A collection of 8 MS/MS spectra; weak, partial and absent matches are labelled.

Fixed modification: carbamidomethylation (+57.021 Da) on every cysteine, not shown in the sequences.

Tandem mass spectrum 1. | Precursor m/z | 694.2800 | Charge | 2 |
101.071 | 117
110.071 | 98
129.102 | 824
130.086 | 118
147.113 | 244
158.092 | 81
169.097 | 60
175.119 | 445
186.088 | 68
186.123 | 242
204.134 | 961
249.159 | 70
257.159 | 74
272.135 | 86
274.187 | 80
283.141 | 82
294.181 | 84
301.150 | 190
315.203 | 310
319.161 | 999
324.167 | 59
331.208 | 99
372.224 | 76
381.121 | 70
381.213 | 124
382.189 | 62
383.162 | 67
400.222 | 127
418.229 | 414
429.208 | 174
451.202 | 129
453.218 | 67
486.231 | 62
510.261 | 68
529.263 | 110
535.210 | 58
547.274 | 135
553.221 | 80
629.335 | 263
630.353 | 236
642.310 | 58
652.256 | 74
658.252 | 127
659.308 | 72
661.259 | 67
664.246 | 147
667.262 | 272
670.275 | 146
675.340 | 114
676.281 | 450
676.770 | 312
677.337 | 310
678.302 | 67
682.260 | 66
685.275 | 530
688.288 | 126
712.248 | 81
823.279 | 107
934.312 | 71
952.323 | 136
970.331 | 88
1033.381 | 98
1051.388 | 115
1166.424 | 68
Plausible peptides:
1. KGAGDGSDEEVDGK plus an aluminium ion in place of three protons (+23.958 Da), site not determined (confidence 90%)
Measured neutral mass: 1386.545 Da
Peak identities: y3 (319.161), y2 (204.134), y1-H2O (129.102), precursor-H2O 2+ (685.275), y4 (418.229), y1 (147.113), b2 (186.123), y3-H2O (301.150), b5 (429.208), b8-H2O (670.275), b10-H2O (952.323), y5 (547.274), y4-H2O (400.222), b8 (688.288), y1-NH3 (130.086), b11-H2O (1051.388), y5-H2O (529.263), b9-H2O (823.279), b10 (970.331), b3 (257.159), b12-H2O (1166.424), GAG internal (186.088), y6-H2O (682.260), b6 (486.231), b2-NH3 (169.097)

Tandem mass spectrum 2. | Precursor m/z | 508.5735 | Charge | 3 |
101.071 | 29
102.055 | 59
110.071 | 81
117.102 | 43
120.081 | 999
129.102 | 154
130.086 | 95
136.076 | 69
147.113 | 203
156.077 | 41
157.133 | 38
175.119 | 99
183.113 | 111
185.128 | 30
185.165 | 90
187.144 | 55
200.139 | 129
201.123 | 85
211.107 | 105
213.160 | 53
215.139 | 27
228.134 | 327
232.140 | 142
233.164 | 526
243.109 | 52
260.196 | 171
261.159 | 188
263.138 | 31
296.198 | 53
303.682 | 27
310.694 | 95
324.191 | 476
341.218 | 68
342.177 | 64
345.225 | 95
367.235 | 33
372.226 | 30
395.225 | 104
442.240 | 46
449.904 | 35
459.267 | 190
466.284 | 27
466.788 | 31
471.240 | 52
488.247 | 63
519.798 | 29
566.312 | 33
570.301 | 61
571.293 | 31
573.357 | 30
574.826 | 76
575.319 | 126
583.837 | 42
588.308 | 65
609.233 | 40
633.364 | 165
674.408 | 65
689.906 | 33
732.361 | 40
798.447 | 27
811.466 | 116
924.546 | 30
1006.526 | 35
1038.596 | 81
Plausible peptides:
1. LNLVDLAGSENIGR with an iron(III) ion in place of three protons (+52.911 Da) (unlocalised) (confidence 90%)
Measured neutral mass: 1522.699 Da
Peak identities: b3-NH3 (324.191), b2 (228.134), y4 (459.267), y2 (232.140), a2 (200.139), b2-NH3 (211.107), y1 (175.119), y3 (345.225), b3 (341.218), y5 (588.308), y5-H2O (570.301), Imm-E (102.055), y4-NH3 (442.240), y7 (732.361)

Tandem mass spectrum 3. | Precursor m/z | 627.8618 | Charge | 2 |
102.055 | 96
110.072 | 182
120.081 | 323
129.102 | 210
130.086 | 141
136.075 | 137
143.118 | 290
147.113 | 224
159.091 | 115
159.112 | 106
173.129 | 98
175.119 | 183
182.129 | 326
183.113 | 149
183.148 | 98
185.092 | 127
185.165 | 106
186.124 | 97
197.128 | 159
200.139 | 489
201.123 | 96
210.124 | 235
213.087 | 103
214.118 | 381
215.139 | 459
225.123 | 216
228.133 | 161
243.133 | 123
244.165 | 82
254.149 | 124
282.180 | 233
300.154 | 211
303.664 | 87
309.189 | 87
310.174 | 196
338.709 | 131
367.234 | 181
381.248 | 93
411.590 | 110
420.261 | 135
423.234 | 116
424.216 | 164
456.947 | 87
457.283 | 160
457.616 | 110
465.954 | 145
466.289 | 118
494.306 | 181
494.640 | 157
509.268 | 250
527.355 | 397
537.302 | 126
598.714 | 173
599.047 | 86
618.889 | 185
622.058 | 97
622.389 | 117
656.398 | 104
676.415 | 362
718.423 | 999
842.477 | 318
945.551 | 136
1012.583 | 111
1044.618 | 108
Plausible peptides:
1. ELGIWEPLAVK (confidence 85%)
2. something unlisted (confidence 15%)
Theoretical neutral mass: 1253.7020 Da
Measured neutral mass: 1253.709 Da
Peak identities: a2 (215.139), y5 (527.355), y7 (842.477), PLA internal (282.180), y1 (147.113), b2-H2O (225.123), b3 (300.154), y1-H2O (129.102), y1-NH3 (130.086), b2 (243.133), Imm-W (159.091), y9 (1012.583), y6 (656.398), a1 (102.055), PLAV internal (381.248)

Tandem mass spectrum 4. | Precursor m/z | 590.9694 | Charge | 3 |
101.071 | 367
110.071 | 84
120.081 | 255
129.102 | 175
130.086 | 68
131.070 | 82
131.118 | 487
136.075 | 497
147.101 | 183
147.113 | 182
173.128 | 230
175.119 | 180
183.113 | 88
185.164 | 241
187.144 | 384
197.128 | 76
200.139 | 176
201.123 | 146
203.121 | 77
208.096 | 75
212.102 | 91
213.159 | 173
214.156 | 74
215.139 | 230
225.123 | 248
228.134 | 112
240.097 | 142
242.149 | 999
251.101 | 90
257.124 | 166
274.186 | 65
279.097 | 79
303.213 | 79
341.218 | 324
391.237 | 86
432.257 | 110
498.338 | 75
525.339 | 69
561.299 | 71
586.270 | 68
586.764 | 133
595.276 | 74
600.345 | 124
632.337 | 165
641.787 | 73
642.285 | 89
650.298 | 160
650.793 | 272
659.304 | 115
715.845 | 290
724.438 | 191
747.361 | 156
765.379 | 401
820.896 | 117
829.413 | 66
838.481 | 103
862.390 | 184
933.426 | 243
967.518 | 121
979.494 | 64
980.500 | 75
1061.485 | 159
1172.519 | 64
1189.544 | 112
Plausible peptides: unidentified
Measured neutral mass: 1769.886 Da

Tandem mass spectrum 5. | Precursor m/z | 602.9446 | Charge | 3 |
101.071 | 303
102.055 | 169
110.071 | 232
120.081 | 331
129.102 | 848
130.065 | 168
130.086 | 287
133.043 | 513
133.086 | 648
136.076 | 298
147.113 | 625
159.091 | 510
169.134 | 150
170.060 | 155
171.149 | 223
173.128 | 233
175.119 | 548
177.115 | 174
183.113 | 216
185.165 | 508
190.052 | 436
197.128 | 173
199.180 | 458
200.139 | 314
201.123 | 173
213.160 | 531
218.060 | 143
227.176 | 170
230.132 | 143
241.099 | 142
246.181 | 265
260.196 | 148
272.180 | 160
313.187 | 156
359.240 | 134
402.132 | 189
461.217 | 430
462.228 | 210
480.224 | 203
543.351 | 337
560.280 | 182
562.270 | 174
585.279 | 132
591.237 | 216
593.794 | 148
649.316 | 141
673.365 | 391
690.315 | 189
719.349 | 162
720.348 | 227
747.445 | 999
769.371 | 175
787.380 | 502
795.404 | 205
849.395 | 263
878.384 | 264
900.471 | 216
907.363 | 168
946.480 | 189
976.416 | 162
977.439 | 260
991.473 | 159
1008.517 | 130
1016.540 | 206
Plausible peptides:
1. KMEDSVGCLET[-18.0106]AEEVK (confidence 10%)
2. KMEDSVGCLETAEE[-18.0106]VK (confidence 10%)
3. KMEDSVGCLE[-18.0106]TAEEVK (confidence 10%)
4. KMEDSVGCLETAE[-18.0106]EVK (confidence 10%)
5. something unlisted (confidence 60%)
These differ only in where the modification sits.
Measured neutral mass: 1805.812 Da
Peak identities (top candidate): y1-H2O (129.102), y1 (147.113), Imm-C(cam) (133.043), y7 (787.380), y1-NH3 (130.086), y2 (246.181), b5 (591.237), y8 (900.471), b6 (690.315), y7-H2O (769.371), Imm-E (102.055), b8 (907.363)

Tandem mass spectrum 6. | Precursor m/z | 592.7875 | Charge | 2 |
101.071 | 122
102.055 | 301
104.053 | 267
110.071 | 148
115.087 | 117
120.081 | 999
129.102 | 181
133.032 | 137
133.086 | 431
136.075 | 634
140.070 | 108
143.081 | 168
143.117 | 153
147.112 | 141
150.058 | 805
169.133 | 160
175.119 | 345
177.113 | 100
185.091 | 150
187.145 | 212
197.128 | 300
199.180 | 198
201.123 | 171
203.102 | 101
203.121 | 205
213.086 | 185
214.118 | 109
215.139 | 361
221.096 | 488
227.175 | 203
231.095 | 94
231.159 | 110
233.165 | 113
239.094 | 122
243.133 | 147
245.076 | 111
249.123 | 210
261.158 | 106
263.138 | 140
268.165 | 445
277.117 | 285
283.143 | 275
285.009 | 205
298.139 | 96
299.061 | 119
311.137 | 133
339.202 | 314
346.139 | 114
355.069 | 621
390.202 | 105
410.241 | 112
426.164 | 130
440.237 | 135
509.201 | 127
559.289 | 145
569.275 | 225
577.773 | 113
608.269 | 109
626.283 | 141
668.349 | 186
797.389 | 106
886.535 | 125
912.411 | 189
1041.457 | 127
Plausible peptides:
1. YFDTVPVAAAM (confidence 99%)
Theoretical neutral mass: 1183.5583 Da
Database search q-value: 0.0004
Measured neutral mass: 1183.560 Da
Cleavage: one end was not made by the enzyme
Peak identities: Imm-F (120.081), y1 (150.058), Imm-Y (136.075), y2 (221.096), PVA internal (268.165), PVAA internal (339.202), a2 (283.143), Imm-M (104.053), y6 (559.289), b5 (626.283), b2 (311.137), b3 (426.164), b4-H2O (509.201), PVAAA internal (410.241), b5-H2O (608.269), AAA internal (214.118)

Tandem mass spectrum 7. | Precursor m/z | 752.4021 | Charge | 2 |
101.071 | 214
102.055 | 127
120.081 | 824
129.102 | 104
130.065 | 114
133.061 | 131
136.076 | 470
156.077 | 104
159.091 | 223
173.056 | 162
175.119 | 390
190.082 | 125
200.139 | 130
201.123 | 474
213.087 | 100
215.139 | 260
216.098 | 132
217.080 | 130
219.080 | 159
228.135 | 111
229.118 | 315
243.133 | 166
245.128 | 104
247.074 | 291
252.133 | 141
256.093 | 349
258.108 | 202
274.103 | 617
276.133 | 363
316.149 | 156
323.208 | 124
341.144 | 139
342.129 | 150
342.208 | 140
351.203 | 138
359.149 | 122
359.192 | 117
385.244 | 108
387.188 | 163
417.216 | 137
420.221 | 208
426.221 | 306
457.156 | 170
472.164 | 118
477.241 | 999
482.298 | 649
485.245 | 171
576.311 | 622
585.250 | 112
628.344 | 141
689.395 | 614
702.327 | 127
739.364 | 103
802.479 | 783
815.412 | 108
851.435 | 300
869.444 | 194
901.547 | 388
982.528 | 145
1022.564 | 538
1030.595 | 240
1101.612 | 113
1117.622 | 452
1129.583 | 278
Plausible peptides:
1. AKIHDIVLVGGSTR with a calcium ion in place of two protons (+37.947 Da) (unlocalised) (confidence 70%)
2. AKIHDVILVGGSTR, carrying a calcium ion in place of two protons (+37.947 Da) at an undetermined site (confidence 20%)
Two adjacent residues could be the other way round.
Measured neutral mass: 1502.790 Da
Peak identities (top candidate): y5 (477.241), y6 (576.311), y7 (689.395), y1 (175.119), y9 (901.547), y4 (420.221), b2 (200.139), b5-H2O (585.250), b7 (815.412)

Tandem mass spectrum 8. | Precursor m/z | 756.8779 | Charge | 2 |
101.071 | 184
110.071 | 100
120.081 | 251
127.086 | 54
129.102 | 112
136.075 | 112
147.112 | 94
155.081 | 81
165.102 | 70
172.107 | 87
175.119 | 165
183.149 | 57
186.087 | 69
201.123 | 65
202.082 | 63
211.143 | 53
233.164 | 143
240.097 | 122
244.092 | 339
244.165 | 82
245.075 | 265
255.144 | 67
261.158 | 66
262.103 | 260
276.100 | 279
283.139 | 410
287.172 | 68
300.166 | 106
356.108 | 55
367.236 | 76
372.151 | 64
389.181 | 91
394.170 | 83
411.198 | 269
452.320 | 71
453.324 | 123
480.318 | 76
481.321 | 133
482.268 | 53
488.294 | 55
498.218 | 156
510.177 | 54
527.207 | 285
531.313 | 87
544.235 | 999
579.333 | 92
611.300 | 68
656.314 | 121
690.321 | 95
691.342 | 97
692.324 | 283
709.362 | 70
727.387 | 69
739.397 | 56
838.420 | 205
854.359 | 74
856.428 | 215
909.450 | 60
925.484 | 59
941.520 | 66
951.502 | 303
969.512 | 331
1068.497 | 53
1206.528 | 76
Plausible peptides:
1. FLSNGHVTIPGQQD (confidence 90%)
Theoretical neutral mass: 1511.7369 Da
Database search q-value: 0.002
Measured neutral mass: 1511.741 Da
Cleavage: one end was not made by the enzyme
Peak identities: y5 (544.235), PGQ internal (283.139), y2-H2O (244.092), b9 (969.512), b9-H2O (951.502), y5-NH3 (527.207), PGQQ internal (411.198), y2-NH3 (245.075), y2 (262.103), Imm-F (120.081), b8 (856.428), b8-H2O (838.420), Imm-Q (101.071), a2 (233.164), b6 (656.314), Imm-H (110.071), PG internal (155.081), GQ internal (186.087), b2 (261.158), a9 (941.520), LS internal (201.123), y3-H2O (372.151), SN internal (202.082), IP-CO internal (183.149), PG-CO internal (127.086), IP internal (211.143)

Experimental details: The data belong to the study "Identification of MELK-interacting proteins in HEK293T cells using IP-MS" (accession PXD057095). In terms of species, the sample is from Homo sapiens. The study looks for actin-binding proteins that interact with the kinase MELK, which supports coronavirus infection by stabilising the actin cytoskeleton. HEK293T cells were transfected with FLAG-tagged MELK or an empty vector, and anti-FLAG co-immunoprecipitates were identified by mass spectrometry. Sample details: strain: HEK293T; material: cell lysate; extract: anti-FLAG immunoprecipitate, 3×FLAG peptide eluate; time: 48 h after transfection. Peptides were produced with trypsin as the protease. How were the spectra acquired? On Q Exactive HF, using HCD.